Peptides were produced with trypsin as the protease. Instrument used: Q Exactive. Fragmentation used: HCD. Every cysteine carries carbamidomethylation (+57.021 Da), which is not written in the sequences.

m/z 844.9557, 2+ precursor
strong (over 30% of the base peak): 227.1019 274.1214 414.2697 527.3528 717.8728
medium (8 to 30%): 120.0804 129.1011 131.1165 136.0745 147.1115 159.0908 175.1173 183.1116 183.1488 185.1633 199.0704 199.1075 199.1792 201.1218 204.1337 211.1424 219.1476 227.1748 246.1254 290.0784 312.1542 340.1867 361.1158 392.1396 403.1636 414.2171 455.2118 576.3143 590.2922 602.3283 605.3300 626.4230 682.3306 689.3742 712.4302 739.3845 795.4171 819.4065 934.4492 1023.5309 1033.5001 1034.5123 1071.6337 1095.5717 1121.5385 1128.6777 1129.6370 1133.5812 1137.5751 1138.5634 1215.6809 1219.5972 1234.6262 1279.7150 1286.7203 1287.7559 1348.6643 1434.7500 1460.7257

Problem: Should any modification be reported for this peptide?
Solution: Nope.

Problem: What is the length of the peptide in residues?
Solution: Number of residues: 17.

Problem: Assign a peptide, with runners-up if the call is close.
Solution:
- ICEASGGGAFLVLPLGK (99%)

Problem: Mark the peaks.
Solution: 120.0804 is immonium F | 129.1011 is y1-H2O+ | 147.1115 is y1+ | 204.1337 is y2+ | 246.1254 is a2+ | 274.1214 is b2+ | 361.1158 is int(CEA) | 403.1636 is b3+ | 414.2697 is y4+ | 527.3528 is y5+ | 626.4230 is y6+ | 1128.6777 is y12+

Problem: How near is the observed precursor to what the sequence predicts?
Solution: From the calculated m/z, 844.9556, an error of +0.1 ppm follows.

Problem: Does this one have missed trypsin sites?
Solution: No missed sites.

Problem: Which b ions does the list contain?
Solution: b2 and b3.